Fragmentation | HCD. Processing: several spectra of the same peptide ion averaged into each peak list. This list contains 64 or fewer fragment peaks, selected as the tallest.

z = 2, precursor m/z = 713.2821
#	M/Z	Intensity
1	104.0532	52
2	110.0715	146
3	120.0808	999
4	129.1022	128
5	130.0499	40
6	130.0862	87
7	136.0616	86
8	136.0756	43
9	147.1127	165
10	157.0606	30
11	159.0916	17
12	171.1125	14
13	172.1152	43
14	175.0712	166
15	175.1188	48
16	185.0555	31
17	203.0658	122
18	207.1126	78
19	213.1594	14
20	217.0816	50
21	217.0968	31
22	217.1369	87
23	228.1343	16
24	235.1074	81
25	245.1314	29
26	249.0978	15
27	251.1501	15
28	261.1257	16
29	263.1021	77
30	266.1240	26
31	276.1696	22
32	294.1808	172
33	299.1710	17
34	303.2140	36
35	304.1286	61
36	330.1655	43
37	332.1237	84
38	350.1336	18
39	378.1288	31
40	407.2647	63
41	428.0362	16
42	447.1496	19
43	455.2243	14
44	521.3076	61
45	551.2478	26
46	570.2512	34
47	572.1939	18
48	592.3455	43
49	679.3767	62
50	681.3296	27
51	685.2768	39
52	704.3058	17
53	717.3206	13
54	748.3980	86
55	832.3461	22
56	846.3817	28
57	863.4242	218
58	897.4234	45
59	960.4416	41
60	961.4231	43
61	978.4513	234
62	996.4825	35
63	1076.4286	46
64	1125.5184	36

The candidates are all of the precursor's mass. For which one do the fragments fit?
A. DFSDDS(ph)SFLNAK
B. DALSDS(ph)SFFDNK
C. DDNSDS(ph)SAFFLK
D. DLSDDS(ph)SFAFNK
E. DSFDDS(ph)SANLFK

Best fit: E

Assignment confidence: 95%
Other possibilities: DSFDDSS(ph)ANLFK (confidence 5%)
Peak assignments (first sequence): 120.0808 [imm(F)]; 129.1022 [y1-H2O]; 130.0862 [y1-NH3]; 147.1127 [y1]; 175.0712 [a2]; 185.0555 [b2-H2O]; 203.0658 [b2]; 207.1126 [internal SF-CO]; 217.0968 [internal SF-H2O]; 228.1343 [internal NL]; 235.1074 [internal SF]; 263.1021 [internal FD]; 276.1696 [y2-H2O]; 294.1808 [y2]; 299.1710 [internal ANL]; 332.1237 [b3-H2O]; 350.1336 [b3]; 378.1288 [internal FDD]; 407.2647 [y3]; 447.1496 [b4-H2O]; 521.3076 [y4]; 592.3455 [y5]; 679.3767 [y6]; 748.3980 [y7-H3PO4]; 846.3817 [y7]; 863.4242 [y8-H3PO4]; 978.4513 [y9-H3PO4]; 1076.4286 [y9]; 1125.5184 [y10-H3PO4]